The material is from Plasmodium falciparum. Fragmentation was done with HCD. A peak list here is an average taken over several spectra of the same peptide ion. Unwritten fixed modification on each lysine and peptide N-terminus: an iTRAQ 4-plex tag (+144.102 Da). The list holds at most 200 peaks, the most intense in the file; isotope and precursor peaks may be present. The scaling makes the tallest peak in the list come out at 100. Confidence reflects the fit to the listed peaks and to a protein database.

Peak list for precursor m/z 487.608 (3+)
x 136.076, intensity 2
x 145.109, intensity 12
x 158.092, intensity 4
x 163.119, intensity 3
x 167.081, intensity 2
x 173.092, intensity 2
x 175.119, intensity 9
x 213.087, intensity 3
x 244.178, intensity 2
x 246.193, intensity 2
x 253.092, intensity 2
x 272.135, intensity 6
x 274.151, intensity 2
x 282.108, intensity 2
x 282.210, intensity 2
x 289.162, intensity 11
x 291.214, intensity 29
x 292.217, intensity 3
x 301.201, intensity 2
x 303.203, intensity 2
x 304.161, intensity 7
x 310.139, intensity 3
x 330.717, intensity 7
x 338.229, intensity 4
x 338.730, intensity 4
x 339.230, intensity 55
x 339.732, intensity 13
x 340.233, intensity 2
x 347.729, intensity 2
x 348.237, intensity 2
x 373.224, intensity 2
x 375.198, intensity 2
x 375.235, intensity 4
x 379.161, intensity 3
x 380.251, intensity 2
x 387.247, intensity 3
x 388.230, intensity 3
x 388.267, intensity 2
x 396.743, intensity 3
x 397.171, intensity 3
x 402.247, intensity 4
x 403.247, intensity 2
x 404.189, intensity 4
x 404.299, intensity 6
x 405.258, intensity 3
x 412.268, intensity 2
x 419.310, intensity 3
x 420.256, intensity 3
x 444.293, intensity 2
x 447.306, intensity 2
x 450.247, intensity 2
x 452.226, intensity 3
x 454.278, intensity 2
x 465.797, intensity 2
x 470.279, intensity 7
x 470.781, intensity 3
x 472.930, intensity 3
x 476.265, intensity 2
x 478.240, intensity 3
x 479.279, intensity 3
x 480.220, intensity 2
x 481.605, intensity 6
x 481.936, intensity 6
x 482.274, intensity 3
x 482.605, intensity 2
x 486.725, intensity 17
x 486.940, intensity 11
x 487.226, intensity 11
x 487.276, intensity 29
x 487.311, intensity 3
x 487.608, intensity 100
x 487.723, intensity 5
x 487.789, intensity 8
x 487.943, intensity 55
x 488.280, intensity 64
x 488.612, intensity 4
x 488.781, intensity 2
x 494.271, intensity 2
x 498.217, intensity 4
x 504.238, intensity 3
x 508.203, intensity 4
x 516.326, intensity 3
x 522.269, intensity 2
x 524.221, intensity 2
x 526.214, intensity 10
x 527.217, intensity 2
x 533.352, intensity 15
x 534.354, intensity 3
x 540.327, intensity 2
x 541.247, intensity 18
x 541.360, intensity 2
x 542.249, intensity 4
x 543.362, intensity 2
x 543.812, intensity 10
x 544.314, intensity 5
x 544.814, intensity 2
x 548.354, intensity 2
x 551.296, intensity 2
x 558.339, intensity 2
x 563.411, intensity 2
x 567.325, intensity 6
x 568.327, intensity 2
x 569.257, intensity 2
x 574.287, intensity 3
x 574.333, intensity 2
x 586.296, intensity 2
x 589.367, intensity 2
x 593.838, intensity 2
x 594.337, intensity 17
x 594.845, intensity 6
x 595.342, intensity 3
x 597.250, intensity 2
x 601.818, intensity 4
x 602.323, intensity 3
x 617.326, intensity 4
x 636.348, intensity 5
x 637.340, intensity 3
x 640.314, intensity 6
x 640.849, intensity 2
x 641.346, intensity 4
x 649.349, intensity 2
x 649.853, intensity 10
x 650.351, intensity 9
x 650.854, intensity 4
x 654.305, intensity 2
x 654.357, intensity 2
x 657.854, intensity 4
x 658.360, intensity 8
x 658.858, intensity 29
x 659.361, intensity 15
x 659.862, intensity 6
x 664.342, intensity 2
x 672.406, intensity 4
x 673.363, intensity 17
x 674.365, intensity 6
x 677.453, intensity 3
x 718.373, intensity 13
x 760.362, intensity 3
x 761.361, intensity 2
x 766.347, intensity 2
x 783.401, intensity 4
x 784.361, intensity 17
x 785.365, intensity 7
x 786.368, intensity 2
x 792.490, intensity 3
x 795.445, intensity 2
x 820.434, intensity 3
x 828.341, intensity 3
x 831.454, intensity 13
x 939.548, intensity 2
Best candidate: ETFFDNKK 0.99
Chemical formula: C59[13C]9H105N14[15N]3O18 | Bonds covered: 7 of 7
Assignments: 291.214 y1, 563.411 y2, 282.210 y2++, 677.453 y3, 339.230 y3++, 396.743 y4++, 939.548 y5, 470.279 y5++, 543.812 y6++, 594.337 y7++, 274.151 b1, 375.198 b2, 522.269 b3, 784.361 b5, 330.717 y3-NH3++, 388.230 y4-NH3++, 766.347 b5-H2O, 494.271 a3, 481.605 prec-H2O+++, 481.936 prec-NH3+++, 487.608 prec+++, 524.221 int(FFDN), 649.349 int(FDNK), 145.109 whole tag, 292.217 y1 13C, 339.732 y3++ 13C, 340.233 y3++ 13C2, 470.781 y5++ 13C, 482.274 prec-NH3+++ 13C, 482.605 prec-NH3+++ 13C2, 487.943 prec+++ 13C, 488.280 prec+++ 13C2, 488.612 prec+++ 13C3, 544.314 y6++ 13C, 544.814 y6++ 13C2, 594.845 y7++ 13C, 595.342 y7++ 13C2, 785.365 b5 13C, 786.368 b5 13C2